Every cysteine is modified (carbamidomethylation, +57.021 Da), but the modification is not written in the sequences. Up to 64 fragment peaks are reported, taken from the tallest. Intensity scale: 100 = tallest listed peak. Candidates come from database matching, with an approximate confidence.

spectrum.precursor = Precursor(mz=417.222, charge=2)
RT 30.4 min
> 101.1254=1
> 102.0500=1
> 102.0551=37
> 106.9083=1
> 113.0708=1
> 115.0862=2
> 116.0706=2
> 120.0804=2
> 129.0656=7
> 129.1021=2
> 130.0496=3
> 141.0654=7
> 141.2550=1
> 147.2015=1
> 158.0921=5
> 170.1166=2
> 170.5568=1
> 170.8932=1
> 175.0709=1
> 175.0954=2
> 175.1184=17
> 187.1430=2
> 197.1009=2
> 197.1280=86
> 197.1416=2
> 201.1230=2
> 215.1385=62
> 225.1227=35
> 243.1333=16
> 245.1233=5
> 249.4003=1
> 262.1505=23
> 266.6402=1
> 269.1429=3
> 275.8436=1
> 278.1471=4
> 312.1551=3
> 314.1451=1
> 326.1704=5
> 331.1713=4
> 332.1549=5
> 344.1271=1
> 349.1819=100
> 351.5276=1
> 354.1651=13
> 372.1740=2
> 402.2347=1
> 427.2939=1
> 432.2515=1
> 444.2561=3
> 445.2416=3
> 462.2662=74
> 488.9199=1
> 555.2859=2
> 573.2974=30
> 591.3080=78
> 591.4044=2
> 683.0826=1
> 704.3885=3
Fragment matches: y1 at 175.1184 | y2 at 262.1505 | y3 at 349.1819 | y4 at 462.2662 | y5 at 591.3080 | y6 at 704.3885 | b2 at 243.1333 | b3 at 372.1740 | y1-NH3 at 158.0921 | y2-NH3 at 245.1233 | y3-H2O at 331.1713 | y3-NH3 at 332.1549 | y4-H2O at 444.2561 | y4-NH3 at 445.2416 | y5-H2O at 573.2974 | b2-H2O at 225.1227 | b3-H2O at 354.1651 | a1 at 102.0551 | a2 at 215.1385 | internal SS at 175.0709 | internal LS at 201.1230
Possible peptides:
1. ELELSSR - very strong, 99%
Order not shown by the fragments: none

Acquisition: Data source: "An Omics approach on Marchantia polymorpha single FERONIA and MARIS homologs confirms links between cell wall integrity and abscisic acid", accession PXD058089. Derived from Marchantia polymorpha. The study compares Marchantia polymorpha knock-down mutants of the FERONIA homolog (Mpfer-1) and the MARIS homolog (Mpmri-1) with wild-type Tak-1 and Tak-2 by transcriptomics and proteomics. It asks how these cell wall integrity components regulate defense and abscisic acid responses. Conditions of this sample: run type: fraction series; material: thallus with rhizoids; pooled conditions: Tak-1, Tak-2, Mpfer-1, Mpmri-1; extract: strong cation exchange fractionation; fraction: SCX fraction 5. Protein digestion was performed with trypsin. Instrument used: Q Exactive Plus. Fragmentation used: HCD.